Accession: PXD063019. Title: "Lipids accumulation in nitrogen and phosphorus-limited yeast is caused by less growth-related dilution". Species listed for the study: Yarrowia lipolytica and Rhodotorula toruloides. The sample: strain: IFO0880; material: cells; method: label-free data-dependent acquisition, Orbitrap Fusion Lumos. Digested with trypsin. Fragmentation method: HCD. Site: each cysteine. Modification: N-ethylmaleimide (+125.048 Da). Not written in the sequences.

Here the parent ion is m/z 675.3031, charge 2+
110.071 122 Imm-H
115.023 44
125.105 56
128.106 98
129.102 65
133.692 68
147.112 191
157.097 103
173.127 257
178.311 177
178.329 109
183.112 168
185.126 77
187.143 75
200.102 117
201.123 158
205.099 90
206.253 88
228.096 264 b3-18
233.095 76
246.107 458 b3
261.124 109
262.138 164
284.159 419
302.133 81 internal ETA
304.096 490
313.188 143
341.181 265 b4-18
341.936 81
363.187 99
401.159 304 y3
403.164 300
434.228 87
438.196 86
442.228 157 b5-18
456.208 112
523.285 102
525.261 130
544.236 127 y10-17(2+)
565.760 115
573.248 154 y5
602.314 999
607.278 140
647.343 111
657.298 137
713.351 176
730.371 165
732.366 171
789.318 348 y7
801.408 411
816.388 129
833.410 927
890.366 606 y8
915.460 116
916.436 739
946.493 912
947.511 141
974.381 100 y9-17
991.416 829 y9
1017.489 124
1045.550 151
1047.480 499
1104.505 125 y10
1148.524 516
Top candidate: SGTLTTSETAHNM
Confidence: almost certain
Modified residues: none; Theoretical neutral mass: 1348.5929 Da; Mass error: -0.9 ppm; Neutral mass: 1348.592 Da